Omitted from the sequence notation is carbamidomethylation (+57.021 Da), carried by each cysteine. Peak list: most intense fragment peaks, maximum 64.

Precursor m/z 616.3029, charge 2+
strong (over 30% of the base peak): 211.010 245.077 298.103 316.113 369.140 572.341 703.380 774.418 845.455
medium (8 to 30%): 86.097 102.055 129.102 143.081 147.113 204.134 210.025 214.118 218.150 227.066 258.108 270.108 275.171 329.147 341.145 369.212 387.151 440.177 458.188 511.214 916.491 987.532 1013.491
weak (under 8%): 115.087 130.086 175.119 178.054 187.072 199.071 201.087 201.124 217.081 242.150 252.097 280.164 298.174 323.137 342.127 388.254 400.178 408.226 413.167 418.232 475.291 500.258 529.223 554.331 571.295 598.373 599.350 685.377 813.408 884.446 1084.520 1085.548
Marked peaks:
86.097: immonium L/I
102.055: a1
115.087: int. AA-CO
129.102: y1-H2O
130.086: y1-NH3
143.081: int. AA
147.113: y1
187.072: int. DA
201.124: int. SI
204.134: y2
214.118: int. AAA
217.081: a2
227.066: b2-H2O
242.150: int. IAG
245.077: b2
258.108: int. DAA
275.171: y3
280.164: int. PSI-H2O
298.103: b3-H2O
298.174: int. PSI
316.113: b3
329.147: int. DAAA
369.140: b4-H2O
369.212: int. PSIA
387.151: b4
388.254: y4
440.177: b5-H2O
458.188: b5
475.291: y5
511.214: b6-H2O
529.223: b6
554.331: y6-H2O
572.341: y6
703.380: y7
774.418: y8
845.455: y9
916.491: y10
987.532: y11
Candidate: EDAAAAMPSIAGK (confidence 0.99)
Molecular formula: C51H86N14O19S
Theoretical neutral mass: 1230.5914 Da
Matched intensity: 76%
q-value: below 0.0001
From protein: chitinase (chiC, Q9I1H5)
Protein positions: 14-26
Protein's organism: Pseudomonas aeruginosa
Observed mass: 1230.591 Da
Residues the ladder does not order: E1-D2
Further peaks fit a co-eluting peptide: RVEAEVEAEAK (2+), giving y2 218.150, y4 418.232, b7 813.408, b8 884.446, b9 1013.491, b10 1084.520

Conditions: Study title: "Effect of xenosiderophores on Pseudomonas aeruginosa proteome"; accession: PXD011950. Sample from Pseudomonas aeruginosa PAO1. Experimental condition: strain: PAO1; material: cell lysate; medium: iron-starvation medium. The enzyme used for digestion was trypsin. The spectra were recorded on Q Exactive.